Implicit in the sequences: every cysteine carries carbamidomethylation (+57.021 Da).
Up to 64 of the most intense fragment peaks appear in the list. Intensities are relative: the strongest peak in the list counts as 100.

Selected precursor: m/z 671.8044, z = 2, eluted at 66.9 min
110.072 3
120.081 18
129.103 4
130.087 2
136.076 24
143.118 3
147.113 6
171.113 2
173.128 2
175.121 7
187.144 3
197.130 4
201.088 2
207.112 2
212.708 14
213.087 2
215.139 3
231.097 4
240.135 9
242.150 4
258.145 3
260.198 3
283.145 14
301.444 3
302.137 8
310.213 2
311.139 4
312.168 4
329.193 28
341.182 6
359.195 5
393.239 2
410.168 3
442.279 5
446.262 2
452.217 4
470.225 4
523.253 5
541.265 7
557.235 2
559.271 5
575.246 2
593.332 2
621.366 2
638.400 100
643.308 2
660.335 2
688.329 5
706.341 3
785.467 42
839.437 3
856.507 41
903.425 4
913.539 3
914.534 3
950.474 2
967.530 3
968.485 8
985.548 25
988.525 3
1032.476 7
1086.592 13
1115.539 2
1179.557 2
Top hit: YFEYM[+15.9949]FGELK
Certainty: 99%
Runners-up: none
Monoisotopic mass: 1341.5951 Da
Matched intensity: 20%
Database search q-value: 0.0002
From protein: Beta-hexosaminidase (hexb, A0A8M2BJ34)
Measured neutral mass: 1341.594 Da
Order not shown by the fragments: Y4-M5, G7-E8
Marked peaks:
| m/z | ion |
|---|---|
| 147.113 | y1 |
| 260.198 | y2 |
| 446.262 | y4 |
| 593.332 | y5 |
| 903.425 | y7 |
| 452.217 | y7++ |
| 1032.476 | y8 |
| 1179.557 | y9 |
| 311.139 | b2 |
| 129.103 | y1-H2O |
| 130.087 | y1-NH3 |
| 839.437 | y7-CH4SO |
| 1115.539 | y9-CH4SO |
| 283.145 | a2 |
| 120.081 | F immonium |
| 136.076 | Y immonium |
Probable second peptide in the scan: GSLTEAFPVLPGR (2+), giving y1 175.121, b3 258.145, y3 329.193, b4 359.195, y4 442.279, b6 559.271, y6 638.400, b7 706.341, y7 785.467, y8 856.507, y9 985.548, y10 1086.592

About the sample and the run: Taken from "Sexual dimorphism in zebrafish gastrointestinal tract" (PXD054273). Sample from Danio rerio. Protease for the digest: trypsin. Fragmentation by HCD; spectra measured on Q Exactive HF.